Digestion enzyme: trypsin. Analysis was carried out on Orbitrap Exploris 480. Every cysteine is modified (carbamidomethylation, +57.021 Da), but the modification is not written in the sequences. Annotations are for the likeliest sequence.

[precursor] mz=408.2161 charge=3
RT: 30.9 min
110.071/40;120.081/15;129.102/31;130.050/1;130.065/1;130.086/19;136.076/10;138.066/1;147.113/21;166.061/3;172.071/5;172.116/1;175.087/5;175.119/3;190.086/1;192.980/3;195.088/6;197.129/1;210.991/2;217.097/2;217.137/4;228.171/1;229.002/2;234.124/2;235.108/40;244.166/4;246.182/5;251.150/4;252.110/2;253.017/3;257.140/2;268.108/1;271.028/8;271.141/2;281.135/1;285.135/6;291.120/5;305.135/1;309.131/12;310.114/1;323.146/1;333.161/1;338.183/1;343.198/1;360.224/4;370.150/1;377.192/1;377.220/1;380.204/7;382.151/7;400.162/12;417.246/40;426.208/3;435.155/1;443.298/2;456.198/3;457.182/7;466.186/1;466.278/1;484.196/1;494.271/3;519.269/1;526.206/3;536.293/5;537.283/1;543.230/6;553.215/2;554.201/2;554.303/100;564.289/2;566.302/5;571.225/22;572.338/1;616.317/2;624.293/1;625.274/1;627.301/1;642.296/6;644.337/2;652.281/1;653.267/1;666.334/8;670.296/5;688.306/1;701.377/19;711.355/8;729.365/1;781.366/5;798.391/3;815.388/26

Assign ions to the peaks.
{"imm. H": 110.071, "y(1)-H2O": 129.102, "y(1)": 147.113, "y(1)-NH3": 130.086, "imm. Y": 136.076, "y(5)": 566.302, "y(2)": 244.166, "b(2)": 251.150, "b(5)": 494.271, "b(4)-H2O": 377.192, "a(5)": 466.278, "y(6)": 729.365, "b(3)": 338.183}

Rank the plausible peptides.
1) IHSGVYANHPK [0.98]